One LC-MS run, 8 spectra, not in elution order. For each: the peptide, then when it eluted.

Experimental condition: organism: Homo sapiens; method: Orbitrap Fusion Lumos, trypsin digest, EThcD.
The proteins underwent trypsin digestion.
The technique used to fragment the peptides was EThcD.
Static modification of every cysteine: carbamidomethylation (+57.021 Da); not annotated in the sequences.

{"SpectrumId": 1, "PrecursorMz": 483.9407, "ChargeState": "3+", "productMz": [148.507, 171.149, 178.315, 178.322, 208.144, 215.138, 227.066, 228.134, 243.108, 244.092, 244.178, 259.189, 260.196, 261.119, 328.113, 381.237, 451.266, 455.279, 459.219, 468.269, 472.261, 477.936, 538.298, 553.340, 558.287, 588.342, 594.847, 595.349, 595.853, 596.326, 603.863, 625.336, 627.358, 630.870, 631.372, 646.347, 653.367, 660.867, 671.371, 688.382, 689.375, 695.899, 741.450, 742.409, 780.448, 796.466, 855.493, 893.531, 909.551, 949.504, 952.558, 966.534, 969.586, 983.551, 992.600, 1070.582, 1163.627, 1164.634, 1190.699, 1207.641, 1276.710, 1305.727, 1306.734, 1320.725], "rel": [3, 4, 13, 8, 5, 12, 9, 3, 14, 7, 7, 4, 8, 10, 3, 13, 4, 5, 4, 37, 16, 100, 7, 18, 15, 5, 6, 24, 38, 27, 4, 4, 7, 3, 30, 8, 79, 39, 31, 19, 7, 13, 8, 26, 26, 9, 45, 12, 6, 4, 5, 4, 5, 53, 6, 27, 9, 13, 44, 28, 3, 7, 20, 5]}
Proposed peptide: QDTPVLALQSHIK
Estimated probability: 0.99
Assignments:
  227.07 b2-NH3
  244.09 b2
  244.18 z2
  260.20 y2
  261.12 c2
  328.11 b3-NH3
  381.24 z3
  455.28 y8++
  459.22 c4
  468.27 z4
  477.94 p-H2O+++
  553.34 y10++
  558.29 c5
  595.35 y11-NH3++
  595.85 z11++
  596.33 z5
  603.86 y11++
  653.37 z12++
  660.87 c12++
  671.37 c6
  742.41 c7
  780.45 z7
  796.47 y7
  855.49 c8
  893.53 z8
  909.55 y8
  949.50 b9-NH3
  983.55 c9
  992.60 z9
  1070.58 c10
  1190.70 z11
  1207.64 c11
  1305.73 z12
  1306.73 z12+H
  1320.73 c12
tR = 58.5 min

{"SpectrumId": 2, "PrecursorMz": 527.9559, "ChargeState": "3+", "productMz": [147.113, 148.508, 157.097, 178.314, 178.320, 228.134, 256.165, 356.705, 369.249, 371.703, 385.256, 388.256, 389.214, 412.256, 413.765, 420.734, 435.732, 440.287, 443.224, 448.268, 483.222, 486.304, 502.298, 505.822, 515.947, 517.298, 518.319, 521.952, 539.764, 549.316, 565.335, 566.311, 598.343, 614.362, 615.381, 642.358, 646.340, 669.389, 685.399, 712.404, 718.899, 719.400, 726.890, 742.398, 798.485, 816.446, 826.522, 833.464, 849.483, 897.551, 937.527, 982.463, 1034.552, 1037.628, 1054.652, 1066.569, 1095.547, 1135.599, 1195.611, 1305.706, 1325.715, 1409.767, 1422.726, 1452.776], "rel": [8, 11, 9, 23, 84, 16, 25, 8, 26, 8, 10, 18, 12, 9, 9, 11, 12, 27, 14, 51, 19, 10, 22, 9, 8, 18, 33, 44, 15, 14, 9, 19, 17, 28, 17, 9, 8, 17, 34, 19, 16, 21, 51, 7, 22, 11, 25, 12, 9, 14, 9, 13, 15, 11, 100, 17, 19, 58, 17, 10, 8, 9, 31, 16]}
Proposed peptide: EKLEELGAFTAVFK
Estimated probability: 0.99
Assignments:
  147.11 y1
  356.71 y6++
  371.70 b6++
  388.26 c3
  420.73 y8++
  435.73 b8++
  448.27 z4
  517.30 c4
  521.95 p-H2O+++
  549.32 z5
  565.34 y5
  646.34 c5
  712.40 y6
  718.90 z13++
  719.40 z13++ M+1
  726.89 c13++
  742.40 b6
  816.45 c7
  937.53 z9
  1034.55 c9
  1066.57 z10
  1135.60 c10
  1195.61 z11
  1305.71 c12
  1452.78 c13
tR = 109.6 min

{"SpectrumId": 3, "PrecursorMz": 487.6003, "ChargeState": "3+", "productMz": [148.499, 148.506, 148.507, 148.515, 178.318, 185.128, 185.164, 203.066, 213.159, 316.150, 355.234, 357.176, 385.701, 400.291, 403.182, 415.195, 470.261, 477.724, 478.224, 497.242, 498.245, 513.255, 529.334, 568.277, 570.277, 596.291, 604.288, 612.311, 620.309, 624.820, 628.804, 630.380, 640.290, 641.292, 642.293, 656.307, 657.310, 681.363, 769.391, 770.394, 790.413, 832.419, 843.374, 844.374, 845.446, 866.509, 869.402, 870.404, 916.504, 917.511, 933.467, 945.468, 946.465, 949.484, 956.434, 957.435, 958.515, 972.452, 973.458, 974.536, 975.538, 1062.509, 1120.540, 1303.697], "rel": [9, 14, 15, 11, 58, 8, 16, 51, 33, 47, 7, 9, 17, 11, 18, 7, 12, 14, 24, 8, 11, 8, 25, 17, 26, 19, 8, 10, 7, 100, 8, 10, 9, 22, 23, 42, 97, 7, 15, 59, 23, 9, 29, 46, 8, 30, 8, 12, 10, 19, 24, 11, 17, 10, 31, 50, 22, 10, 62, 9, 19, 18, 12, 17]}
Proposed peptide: VLLGETVHEPNPR
Estimated probability: 0.99
Assignments:
  185.16 a2
  213.16 b2
  400.29 c4
  529.33 c5
  568.28 y10++
  596.29 z5
  612.31 y5
  624.82 y11++
  630.38 c6
  681.36 y12++
  832.42 z7
  866.51 c8
  933.47 z8
  949.48 y8
  1062.51 z9
  1120.54 z10+H
  1303.70 c12
Likely interfering peptide: SDISGSMFK (2+), giving b2 203.07, b3 316.15, b4 403.18, y6 656.31, y7 769.39
tR = 43.3 min

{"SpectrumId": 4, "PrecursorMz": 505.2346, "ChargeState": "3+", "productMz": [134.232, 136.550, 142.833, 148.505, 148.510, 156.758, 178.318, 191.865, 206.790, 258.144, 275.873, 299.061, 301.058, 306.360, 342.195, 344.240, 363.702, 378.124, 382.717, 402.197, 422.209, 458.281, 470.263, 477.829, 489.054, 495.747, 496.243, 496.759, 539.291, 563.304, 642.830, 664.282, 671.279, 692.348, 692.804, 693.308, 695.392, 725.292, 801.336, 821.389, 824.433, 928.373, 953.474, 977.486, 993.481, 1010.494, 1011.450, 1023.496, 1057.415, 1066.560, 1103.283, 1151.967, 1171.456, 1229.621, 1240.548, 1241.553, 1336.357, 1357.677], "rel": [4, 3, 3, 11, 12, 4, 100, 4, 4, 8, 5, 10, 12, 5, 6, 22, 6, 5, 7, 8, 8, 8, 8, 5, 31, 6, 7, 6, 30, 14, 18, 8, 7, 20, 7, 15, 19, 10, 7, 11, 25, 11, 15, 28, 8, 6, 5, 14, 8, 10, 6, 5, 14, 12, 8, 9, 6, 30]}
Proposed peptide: LGRNELCYCGSGK
Estimated probability: 0.99
Assignments:
  342.20 b6++
  344.24 c3
  422.21 b7++
  458.28 c4
  664.28 z11++
  671.28 y6
  692.80 c12++
  928.37 z8
  1023.50 c8
  1057.42 z9
  1171.46 z10
  1240.55 c10
  1241.55 c10 M+1
tR = 23.5 min

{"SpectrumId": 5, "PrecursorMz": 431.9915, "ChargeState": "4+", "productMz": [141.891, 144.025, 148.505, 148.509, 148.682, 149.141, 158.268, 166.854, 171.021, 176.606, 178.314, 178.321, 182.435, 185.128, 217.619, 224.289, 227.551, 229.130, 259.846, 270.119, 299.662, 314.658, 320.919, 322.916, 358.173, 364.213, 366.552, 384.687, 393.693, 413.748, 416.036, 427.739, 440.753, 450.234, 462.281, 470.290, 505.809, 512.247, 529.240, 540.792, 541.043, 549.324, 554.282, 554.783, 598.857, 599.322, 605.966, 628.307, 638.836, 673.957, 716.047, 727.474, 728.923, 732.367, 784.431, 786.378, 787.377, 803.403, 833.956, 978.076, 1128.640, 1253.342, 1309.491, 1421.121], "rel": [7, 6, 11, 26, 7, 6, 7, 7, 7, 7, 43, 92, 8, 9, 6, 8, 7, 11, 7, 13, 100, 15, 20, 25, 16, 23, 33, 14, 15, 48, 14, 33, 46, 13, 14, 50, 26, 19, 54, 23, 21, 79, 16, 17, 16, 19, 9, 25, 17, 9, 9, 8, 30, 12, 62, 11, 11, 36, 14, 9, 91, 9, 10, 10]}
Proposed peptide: HDLYVSALVIRPGER
Estimated probability: 0.99
Assignments:
  185.13 internal AL
  270.12 c2
  299.66 z5++
  314.66 b5++
  358.17 b6++
  364.21 y6++
  366.55 y10+++
  384.69 b7-H2O++
  393.69 b7++
  413.75 y7++
  427.74 p-NH3++++
  450.23 b8++
  462.28 z8++
  470.29 y8++
  505.81 y9++
  529.24 b4
  549.32 y10++
  598.86 y11++
  599.32 z5+H
  628.31 b5
  728.92 z13++
  732.37 c6
  784.43 c14++
  786.38 b7
  803.40 c7
  1128.64 c10
tR = 68.5 min

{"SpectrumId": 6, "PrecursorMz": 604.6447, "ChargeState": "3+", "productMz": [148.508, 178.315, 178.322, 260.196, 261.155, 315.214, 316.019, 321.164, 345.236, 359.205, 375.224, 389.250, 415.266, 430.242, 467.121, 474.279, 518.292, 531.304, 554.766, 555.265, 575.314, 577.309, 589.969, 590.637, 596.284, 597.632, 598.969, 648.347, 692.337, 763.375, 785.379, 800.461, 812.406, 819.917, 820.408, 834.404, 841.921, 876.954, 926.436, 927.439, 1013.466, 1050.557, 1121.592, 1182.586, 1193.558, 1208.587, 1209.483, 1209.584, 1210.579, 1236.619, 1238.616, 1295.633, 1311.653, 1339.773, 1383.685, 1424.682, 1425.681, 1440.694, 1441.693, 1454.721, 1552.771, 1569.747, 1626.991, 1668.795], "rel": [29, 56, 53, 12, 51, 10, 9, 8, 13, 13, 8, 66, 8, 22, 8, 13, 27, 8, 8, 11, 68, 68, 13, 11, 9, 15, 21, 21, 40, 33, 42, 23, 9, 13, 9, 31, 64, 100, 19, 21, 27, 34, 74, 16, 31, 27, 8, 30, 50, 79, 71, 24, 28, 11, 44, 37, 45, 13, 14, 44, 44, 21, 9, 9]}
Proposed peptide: KDKEGKPSYADFADLK
Estimated probability: 0.99
Assignments:
  260.20 y2
  261.16 c2
  359.21 z3
  375.22 y3
  389.25 c3
  430.24 z4
  518.29 c4
  554.77 y10-H2O++
  555.27 y10-NH3++
  575.31 c5
  577.31 z5
  598.97 p-NH3+++
  692.34 z6
  763.38 z7
  785.38 c14++
  800.46 c7
  834.40 z15++
  841.92 c15++
  926.44 z8
  927.44 z8+H
  1013.47 z9
  1050.56 c9
  1121.59 c10
  1236.62 c11
  1238.62 z11
  1295.63 z12
  1311.65 y12
  1383.69 c12
  1424.68 z13
  1425.68 z13+H
  1440.69 y13
  1441.69 y13 M+1
  1454.72 c13
  1552.77 z14
  1569.75 c14
tR = 38.7 min

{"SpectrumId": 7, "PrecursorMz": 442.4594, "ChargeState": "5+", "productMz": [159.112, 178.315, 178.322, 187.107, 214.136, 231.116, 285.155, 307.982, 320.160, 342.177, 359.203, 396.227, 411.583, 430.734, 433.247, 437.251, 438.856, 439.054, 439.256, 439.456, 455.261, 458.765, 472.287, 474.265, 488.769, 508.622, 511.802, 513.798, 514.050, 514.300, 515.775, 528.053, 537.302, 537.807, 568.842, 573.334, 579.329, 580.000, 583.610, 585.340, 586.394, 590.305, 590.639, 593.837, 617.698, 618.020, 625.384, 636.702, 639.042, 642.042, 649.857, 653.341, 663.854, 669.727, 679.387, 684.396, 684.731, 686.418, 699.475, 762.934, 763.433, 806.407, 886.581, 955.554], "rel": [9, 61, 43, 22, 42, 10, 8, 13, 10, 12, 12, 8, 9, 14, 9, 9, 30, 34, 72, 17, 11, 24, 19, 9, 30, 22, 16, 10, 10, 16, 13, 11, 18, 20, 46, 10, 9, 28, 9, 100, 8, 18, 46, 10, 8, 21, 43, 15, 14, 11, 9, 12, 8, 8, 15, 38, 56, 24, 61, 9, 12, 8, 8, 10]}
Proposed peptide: VGQGITIKPQPLDLHSVIHR
Estimated probability: 0.99
Assignments:
  159.11 internal SV-CO
  187.11 internal SV
  285.16 b3
  342.18 b4
  359.20 c4
  396.23 y10+++
  437.25 b5-H2O
  438.86 p-H2O^5
  439.05 p-NH3^5
  439.26 b9-NH3++
  455.26 b5
  472.29 c5
  488.77 y8++
  508.62 z13+++
  511.80 b10++
  537.30 z9++
  537.81 z9++ M+1
  568.84 c11++
  573.33 c6
  580.00 z15+++
  585.34 y15+++
  593.84 y10++
  617.70 z16+++
  625.38 c12++
  636.70 z17+++
  642.04 y17+++
  649.86 z11++
  679.39 z18+++
  684.40 c19+++
  684.73 y18+++
  686.42 c7
tR = 76.2 min

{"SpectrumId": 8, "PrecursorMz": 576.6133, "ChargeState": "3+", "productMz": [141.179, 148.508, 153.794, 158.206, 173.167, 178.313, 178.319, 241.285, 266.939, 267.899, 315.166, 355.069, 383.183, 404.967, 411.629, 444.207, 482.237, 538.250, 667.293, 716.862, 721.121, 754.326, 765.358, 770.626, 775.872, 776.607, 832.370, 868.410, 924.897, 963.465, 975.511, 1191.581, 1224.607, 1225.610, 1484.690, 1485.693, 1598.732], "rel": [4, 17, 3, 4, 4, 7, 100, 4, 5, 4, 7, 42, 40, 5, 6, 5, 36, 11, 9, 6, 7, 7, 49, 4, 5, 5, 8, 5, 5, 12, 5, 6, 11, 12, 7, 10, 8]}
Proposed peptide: YDLEESLLPFMENK
Estimated probability: 0.99
Assignments:
  383.18 y6++
  538.25 c4
  667.29 c5
  716.86 y12-NH3++
  754.33 c6
  765.36 y6
  832.37 b7-H2O
  963.47 b8
  975.51 z8
  1191.58 z10
  1224.61 c10
  1225.61 c10 M+1
  1484.69 c12
  1485.69 c12 M+1
  1598.73 c13
tR = 147.7 min